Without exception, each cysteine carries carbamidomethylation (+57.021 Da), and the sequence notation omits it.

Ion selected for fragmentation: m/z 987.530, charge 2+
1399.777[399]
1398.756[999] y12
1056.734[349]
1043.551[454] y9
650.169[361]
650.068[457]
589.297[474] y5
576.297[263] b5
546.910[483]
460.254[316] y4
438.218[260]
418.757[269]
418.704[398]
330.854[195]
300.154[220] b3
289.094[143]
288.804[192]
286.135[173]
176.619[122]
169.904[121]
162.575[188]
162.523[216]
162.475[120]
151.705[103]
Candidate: AVEYLLELNNIIENQAK
Match confidence: highly likely, 90%
PTMs: none
Formula: C88H144N22O29
Calculated mass: 1973.0470 Da
Share of listed intensity explained: 37%
Cleavages seen: 5 of 16
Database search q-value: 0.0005

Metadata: The sample analysed here came from Carassius carassius. Conditions of this sample: material: brain; extract: phosphopeptides (TiO2 enrichment). Digested with trypsin. Acquired on Q Exactive.